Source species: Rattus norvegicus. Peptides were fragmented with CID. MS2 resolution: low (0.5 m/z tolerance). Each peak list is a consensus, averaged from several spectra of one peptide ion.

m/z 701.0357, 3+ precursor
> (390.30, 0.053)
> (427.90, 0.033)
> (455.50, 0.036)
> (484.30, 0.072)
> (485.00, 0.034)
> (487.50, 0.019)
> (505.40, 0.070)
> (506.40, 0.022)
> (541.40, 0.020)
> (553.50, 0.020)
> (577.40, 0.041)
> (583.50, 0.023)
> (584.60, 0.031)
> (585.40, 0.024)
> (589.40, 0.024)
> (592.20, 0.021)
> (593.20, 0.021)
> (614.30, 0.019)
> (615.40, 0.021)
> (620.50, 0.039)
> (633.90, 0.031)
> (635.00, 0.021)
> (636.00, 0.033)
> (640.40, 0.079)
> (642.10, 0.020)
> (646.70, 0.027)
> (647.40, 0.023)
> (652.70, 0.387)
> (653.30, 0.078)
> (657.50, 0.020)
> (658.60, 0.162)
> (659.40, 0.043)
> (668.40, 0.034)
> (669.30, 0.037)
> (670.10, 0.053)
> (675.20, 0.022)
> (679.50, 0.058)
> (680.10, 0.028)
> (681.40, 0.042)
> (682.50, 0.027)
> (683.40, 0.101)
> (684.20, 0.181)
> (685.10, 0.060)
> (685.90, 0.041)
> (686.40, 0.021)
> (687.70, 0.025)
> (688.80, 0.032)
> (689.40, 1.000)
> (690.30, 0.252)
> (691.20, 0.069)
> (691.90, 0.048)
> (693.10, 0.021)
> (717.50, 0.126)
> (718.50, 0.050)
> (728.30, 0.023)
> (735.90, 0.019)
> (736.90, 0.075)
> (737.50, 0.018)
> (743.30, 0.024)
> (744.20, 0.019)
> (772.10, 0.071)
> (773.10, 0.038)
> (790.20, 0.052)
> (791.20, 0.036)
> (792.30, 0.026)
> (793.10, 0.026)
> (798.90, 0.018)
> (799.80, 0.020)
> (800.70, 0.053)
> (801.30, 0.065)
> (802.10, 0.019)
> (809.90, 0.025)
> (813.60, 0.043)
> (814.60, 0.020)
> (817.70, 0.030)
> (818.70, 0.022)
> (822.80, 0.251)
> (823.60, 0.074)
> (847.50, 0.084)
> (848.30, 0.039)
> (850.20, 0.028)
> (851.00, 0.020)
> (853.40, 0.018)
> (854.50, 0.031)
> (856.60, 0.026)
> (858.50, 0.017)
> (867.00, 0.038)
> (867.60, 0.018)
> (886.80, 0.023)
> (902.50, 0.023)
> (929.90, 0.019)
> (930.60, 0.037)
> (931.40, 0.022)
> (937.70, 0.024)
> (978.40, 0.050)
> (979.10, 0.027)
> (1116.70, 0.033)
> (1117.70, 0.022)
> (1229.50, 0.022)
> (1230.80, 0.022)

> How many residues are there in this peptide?
18 residues long.

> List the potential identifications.
ELSKTYIIGELHPDDRSK
Estimated confidence: confident

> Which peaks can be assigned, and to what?
390.30: y3
505.40: y4
506.40: y4 M+1
652.70: b17 3+
684.20: b12-H2O 2+
717.50: y6
718.50: y6 M+1
822.80: y14 2+
847.50: b15-H2O 2+
854.50: y7

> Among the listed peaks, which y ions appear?
y3, y4, y6, y7 and y14.